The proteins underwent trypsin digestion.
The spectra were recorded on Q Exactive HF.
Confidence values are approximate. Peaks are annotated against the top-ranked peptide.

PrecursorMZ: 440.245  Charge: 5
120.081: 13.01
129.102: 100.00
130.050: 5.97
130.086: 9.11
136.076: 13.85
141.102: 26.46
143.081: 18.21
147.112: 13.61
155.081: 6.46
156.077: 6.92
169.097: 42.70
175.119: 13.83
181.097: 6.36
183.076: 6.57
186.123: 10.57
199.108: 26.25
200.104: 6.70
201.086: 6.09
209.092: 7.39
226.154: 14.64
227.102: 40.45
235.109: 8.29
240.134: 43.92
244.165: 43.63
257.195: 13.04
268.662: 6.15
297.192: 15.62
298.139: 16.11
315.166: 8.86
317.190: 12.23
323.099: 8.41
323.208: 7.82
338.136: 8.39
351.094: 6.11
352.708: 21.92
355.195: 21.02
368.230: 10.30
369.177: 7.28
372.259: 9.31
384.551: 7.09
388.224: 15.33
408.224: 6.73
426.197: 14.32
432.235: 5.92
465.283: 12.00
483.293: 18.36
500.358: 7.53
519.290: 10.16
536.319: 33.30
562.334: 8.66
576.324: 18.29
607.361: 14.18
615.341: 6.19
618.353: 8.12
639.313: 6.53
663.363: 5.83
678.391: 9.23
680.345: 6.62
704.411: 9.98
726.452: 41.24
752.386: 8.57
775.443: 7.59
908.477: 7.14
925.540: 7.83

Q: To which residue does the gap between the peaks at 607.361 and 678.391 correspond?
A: Delta = 71.030; match: alanine (A) (residue mass 71.037).

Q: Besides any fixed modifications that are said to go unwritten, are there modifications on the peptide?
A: No, there is none to report.

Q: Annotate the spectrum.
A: 129.102 y1-H2O, 240.134 b3, 244.165 y2, 726.452 y6, 536.319 b6, 355.195 internal PEK, 483.293 internal PEKK, 576.324 y10^2+, 143.081 b2, 298.139 internal AEP, 297.192 internal PAK, 388.224 b9^2+, 226.154 y2-H2O, 426.197 internal PEAQ, 607.361 b7, 147.112 y1, 465.283 internal PAKPA, 368.230 internal APAK, 519.290 b6-NH3, 372.259 y3, 678.391 b8, 130.086 y1-NH3, 925.540 y8, 775.443 b9, 500.358 y4, 369.177 internal PAAE, 384.551 y10^3+, 408.224 internal PAAPA, 268.662 b6^2+

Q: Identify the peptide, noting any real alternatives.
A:
  AAPAKPAAPAAEPEAQPEKKPK: 0.99